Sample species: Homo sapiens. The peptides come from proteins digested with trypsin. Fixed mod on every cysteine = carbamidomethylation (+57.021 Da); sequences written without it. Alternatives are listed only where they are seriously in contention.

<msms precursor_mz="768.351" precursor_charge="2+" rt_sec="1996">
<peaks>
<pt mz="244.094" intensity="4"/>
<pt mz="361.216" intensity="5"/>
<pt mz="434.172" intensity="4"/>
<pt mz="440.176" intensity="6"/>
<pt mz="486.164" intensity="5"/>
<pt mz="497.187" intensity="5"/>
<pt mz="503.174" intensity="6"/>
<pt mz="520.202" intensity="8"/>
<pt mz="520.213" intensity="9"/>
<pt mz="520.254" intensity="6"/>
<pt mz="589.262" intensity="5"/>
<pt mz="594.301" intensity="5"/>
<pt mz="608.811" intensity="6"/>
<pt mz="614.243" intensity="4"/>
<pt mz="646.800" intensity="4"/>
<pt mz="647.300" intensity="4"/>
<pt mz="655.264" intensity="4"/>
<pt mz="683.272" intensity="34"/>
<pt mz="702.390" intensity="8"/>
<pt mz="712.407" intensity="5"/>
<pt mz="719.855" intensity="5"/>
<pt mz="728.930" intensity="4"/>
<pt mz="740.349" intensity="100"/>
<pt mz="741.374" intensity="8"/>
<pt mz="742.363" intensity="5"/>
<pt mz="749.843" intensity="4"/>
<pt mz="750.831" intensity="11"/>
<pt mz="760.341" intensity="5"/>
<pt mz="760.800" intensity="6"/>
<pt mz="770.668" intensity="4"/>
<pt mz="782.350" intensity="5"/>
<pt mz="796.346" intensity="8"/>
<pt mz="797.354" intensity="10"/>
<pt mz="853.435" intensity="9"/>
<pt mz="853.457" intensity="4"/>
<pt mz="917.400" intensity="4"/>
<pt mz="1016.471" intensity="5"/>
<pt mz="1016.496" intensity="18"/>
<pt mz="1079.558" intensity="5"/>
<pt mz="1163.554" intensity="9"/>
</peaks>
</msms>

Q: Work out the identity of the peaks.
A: 740.349 y5 | 853.435 y6 | 1016.496 y7 | 1163.554 y8 | 646.800 y9 2+ | 244.094 b2 | 520.202 b4 | 683.272 b5 | 796.346 b6 | 503.174 b4-NH3 | 497.187 int(PY[+79.9663]R) | 647.300 y9 2+ iso1

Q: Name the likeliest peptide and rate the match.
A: DQEFYIPY[+79.9663]RPK - near certain, 99%

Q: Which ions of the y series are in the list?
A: y5, y6, y7, y8 and y9.

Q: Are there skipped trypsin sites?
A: There are none.